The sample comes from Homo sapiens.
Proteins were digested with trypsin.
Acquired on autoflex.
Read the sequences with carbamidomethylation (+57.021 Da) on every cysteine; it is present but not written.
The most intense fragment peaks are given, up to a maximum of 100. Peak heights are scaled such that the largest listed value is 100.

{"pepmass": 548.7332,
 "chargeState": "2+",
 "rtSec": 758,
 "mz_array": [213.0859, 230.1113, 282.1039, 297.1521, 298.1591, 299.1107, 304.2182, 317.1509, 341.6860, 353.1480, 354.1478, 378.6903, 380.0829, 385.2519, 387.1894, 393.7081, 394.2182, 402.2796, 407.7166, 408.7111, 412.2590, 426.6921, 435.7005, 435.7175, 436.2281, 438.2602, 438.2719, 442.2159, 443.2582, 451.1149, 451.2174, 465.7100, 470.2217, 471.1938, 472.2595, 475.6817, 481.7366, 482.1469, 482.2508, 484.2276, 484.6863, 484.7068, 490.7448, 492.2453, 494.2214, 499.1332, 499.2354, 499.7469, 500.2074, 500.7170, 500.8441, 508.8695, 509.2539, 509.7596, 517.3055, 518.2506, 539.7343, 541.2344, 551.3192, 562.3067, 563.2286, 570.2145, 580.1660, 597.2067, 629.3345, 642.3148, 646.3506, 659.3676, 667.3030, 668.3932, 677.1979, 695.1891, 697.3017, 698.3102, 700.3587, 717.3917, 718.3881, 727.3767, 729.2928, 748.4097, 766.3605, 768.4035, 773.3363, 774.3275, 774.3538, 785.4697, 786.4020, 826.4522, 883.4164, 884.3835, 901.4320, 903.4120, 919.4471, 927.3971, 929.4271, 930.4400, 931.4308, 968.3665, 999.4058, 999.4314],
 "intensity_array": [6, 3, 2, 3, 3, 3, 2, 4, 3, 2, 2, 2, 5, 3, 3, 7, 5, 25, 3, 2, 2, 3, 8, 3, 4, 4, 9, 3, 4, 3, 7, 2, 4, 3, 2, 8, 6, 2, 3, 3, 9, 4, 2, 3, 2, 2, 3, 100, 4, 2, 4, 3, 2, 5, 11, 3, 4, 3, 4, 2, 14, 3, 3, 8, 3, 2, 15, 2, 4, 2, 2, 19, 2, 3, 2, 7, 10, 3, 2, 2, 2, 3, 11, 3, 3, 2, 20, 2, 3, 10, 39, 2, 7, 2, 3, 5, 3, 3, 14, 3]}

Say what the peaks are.
b2 213.0859, b3-H3PO4 282.1039, b4-H3PO4 353.1480, b3 380.0829, y3-NH3 385.2519, y7-H3PO4²⁺ 393.7081, y3 402.2796, b8-H3PO4²⁺ 426.6921, b4 451.1149, y8-H3PO4²⁺ 451.2174, b8²⁺ 475.6817, parent-H3PO4²⁺ 499.7469, y8²⁺ 500.2074, y4 517.3055, parent-H2O²⁺ 539.7343, b5 580.1660, b6-H3PO4 597.2067, y5 646.3506, b6 695.1891, y6-NH3 700.3587, y6 717.3917, y7-H3PO4 786.4020, y7 884.3835, y8-H3PO4 901.4320, y8 999.4058

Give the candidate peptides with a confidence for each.
PDS[Phospho]AEDVRK
Probability: 99%

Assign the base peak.
Peak m/z 499.7469 -> parent-H3PO4²⁺: the whole peptide after loss of phosphoric acid.

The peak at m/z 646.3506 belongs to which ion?
m/z: 646.3506 | Ion: y5 | Description: the last 5 residues (EDVRK), charge 1+

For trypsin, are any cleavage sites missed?
Missed cleavage count: 1; located after R8.